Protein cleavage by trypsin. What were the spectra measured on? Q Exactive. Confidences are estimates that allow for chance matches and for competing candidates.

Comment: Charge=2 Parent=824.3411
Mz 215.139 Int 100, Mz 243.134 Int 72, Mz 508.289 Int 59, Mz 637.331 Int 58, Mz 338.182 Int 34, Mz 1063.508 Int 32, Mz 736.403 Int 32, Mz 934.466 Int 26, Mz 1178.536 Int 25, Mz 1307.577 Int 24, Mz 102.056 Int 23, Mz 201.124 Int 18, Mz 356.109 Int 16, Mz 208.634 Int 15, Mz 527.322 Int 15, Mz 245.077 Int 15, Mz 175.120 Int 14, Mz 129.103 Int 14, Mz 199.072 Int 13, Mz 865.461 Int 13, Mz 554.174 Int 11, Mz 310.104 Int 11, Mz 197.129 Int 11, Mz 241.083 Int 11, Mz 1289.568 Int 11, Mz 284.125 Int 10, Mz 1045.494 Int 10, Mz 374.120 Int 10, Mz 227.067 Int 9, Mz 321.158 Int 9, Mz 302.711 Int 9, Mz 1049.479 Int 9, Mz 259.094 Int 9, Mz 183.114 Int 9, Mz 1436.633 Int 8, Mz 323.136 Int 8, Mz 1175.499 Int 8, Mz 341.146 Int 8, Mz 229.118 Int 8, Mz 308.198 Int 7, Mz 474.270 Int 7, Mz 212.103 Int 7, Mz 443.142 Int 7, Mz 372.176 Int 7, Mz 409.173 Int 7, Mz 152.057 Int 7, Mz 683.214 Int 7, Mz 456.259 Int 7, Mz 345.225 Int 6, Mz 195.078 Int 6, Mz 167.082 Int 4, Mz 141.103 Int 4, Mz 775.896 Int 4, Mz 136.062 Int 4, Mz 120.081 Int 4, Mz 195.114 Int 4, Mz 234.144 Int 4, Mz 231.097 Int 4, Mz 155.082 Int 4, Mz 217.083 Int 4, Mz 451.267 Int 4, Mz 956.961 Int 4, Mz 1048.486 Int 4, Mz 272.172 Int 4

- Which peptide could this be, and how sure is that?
  1. IEEDES(+79.97)EVEGLRY [0.99]

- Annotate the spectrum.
  338.182 [y2]; 451.267 [y3]; 508.289 [y4]; 637.331 [y5]; 736.403 [y6]; 243.134 [b2]; 372.176 [b3]; 321.158 [y2-NH3]; 934.466 [y8-H3PO4]; 1063.508 [y9-H3PO4]; 1178.536 [y10-H3PO4]; 1307.577 [y11-H3PO4]; 215.139 [a2]; 201.124 [internal EV-CO]; 217.083 [internal ED-CO]; 227.067 [internal ED-H2O]; 229.118 [internal EV]; 231.097 [internal EE-CO]; 241.083 [internal EE-H2O]; 245.077 [internal ED]; 259.094 [internal EE]; 356.109 [internal EED-H2O]; 374.120 [internal EED]; 456.259 [internal EGLR]; 102.056 [Imm-E]

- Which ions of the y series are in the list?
  y2, y3, y4, y5 and y6.

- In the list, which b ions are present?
  b2 and b3.

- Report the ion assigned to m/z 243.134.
  Ion: b2. m/z: 243.134. Corresponds to the first 2 residues (IE), charge 1+.